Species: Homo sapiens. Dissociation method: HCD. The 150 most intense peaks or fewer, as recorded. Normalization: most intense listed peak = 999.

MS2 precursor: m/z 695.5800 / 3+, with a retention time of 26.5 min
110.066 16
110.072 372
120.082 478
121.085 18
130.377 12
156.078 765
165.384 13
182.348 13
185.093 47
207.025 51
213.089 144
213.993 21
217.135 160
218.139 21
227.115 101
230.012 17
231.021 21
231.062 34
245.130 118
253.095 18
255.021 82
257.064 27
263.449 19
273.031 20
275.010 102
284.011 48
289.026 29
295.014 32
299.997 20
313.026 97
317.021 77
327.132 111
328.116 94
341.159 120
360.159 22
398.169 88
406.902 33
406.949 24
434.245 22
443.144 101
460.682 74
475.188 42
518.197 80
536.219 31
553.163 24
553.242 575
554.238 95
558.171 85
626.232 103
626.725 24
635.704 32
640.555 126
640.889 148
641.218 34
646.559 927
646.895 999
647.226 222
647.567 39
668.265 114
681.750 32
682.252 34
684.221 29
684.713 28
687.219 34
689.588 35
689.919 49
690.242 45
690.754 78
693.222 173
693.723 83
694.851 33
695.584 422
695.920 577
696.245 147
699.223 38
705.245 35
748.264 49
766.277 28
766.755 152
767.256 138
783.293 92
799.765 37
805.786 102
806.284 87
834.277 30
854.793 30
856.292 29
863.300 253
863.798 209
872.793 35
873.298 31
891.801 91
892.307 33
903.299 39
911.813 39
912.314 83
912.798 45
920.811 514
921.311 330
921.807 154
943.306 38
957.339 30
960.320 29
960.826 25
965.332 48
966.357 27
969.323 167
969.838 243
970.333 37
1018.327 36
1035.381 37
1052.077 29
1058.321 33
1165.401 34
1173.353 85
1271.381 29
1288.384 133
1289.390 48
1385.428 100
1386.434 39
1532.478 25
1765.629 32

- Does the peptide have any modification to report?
  No modification to report.

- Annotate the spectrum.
  y1 +H = 156.08 | y2 +A = 227.12 | y3 +N = 341.16 | y5 +PD = 553.24 | y6 +D = 668.27 | y7 +D = 783.29 | y8++ +H = 460.68 | y9 +D = 1035.38 | y9++ = 518.20 | y11++ +SE = 626.23 | y12++ +E = 690.75 | y13++ +D = 748.26 | y14++ +D = 805.79 | y15++ +D = 863.30 | y16++ +D = 920.81 | y17++ +P = 969.32 | y17+++ = 646.56 | b2 +FP = 245.13 | b3 +D = 360.16 | b4 +D = 475.19 | b6 +DD = 705.25 | b7 +E = 834.28 | b10 +SED = 1165.40 | b13 +HDD = 1532.48 | b13++ = 766.76 | b15++ +PD = 872.79 | b17++ +NA = 965.33 | y5-NH3 = 536.22 | y7-NH3 = 766.28 | y12-H2O++ = 681.75 | y12-NH3++ = 682.25 | y15-NH3++ = 854.79 | y16-H2O++ = 911.81 | y16-NH3++ = 912.31 | y17-H2O++ = 960.32 | b6-H2O = 687.22 | b8-H2O = 903.30 | a2 = 217.14 | a7 = 806.28 | prec-H2O+++ = 689.59 | prec-NH3+++ = 689.92 | prec+++ = 695.58 | internal PD-CO = 185.09 | internal PD = 213.09 | internal DD = 231.06 | internal DH = 253.10 | internal PDN = 327.13 | internal PDD = 328.12 | internal PDNA = 398.17 | internal PDDD = 443.14 | internal PDDDD = 558.17 | immonium H = 110.07 | immonium F = 120.08 | immonium F isotope = 121.09 | a2 isotope = 218.14 | y17+++ isotope = 646.90 | y17+++ 2nd isotope = 647.23 | prec+++ isotope = 695.92 | b13++ isotope = 767.26 | y15++ isotope = 863.80 | b15++ isotope = 873.30 | y16++ isotope = 921.31 | y16++ 2nd isotope = 921.81 | y17-H2O++ isotope = 960.83

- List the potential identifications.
  FPDDDDESEDHDDPDNAH
Probability correct: 90%